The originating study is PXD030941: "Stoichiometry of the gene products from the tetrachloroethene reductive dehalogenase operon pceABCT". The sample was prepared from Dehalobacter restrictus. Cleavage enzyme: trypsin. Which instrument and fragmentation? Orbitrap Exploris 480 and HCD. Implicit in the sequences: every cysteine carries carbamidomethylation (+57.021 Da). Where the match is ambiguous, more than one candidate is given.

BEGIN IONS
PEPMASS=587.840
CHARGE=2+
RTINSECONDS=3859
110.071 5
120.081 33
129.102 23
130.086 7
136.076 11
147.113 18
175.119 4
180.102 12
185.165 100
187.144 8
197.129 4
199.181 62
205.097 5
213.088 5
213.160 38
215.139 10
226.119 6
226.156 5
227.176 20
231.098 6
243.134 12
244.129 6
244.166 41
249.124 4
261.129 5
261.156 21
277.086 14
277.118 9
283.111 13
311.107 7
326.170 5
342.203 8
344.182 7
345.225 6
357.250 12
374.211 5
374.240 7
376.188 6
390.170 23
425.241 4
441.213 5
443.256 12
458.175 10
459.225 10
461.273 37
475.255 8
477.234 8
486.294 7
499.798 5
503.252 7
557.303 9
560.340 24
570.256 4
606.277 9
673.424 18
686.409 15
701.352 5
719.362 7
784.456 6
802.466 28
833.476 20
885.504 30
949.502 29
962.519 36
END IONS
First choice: VIEFVTELPK, firm
Elemental formula: C56H91N11O16
Theoretical neutral mass: 1173.6645 Da
Intensity explained: 41%
Cleavages seen: 7 of 9
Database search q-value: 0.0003
Organism: Dehalobacter restrictus
Precursor neutral mass: 1173.665 Da
Residues whose order the peaks leave open: V1-I2, V5-T6
Peak labels: 147.113: y1, 244.166: y2, 357.250: y3, 486.294: y4, 686.409: y6, 833.476: y7, 962.519: y8, 213.160: b2, 342.203: b3, 129.102: y1-H2O, 130.086: y1-NH3, 226.156: y2-H2O, 185.165: a2, 326.170: internal-TEL-H2O, 344.182: internal-TEL, 376.188: internal-EFV, 477.234: internal-EFVT, 120.081: immonium F
Probably co-isolated: LLM[Oxidation]ELVSLNK (2+, m/z 588.34): 227.176: b2, 261.156: y2, 374.211: b3, 374.240: y3, 461.273: y4, 503.252: b4, 560.340: y5, 673.424: y6, 802.466: y7, 949.502: y8